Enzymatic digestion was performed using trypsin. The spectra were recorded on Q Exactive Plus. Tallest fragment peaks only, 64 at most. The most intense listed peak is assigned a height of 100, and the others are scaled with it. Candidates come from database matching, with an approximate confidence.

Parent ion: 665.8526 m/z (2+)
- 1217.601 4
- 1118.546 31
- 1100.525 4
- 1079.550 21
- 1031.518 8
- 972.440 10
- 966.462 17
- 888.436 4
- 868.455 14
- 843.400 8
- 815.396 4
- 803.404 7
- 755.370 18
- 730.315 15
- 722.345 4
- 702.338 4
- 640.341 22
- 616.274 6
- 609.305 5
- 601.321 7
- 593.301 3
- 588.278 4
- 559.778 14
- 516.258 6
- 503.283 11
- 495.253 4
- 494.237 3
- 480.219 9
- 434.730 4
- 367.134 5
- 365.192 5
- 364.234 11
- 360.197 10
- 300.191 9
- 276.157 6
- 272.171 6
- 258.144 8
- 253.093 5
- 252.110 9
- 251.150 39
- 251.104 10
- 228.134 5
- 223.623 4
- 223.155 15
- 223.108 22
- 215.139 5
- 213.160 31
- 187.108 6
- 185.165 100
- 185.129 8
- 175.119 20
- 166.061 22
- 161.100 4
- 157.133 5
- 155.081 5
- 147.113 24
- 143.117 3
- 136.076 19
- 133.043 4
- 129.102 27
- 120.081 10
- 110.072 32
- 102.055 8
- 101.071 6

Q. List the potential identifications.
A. LVSYLDHNLEK (0.99)

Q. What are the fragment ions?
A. 147.113 y1, 276.157 y2, 503.283 y4, 640.341 y5, 755.370 y6, 868.455 y7, 434.730 y7²⁺, 1031.518 y8, 516.258 y8²⁺, 1118.546 y9, 559.778 y9²⁺, 1217.601 y10, 609.305 y10²⁺, 213.160 b2, 300.191 b3, 129.102 y1-H2O, 258.144 y2-H2O, 1100.525 y9-H2O, 185.165 a2, 187.108 int. VS, 223.108 int. SY-CO, 228.134 int. NL, 251.104 int. SY, 252.110 int. HN, 253.093 int. DH, 365.192 int. HNL, 367.134 int. DHN, 480.219 int. LDHN, 494.237 int. HNLE, 102.055 imm(E), 110.072 imm(H), 136.076 imm(Y)

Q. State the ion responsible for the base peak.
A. The ion observed at m/z 185.165 is a2. It represents the first 2 residues (LV), charge 1+, minus CO.

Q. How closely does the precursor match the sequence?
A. m/z (calc) = 665.8537; error = -1.7 ppm.

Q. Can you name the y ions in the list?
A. y1, y2, y4, y5, y6, y7, y8, y9 and y10.

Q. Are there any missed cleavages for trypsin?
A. Zero missed sites.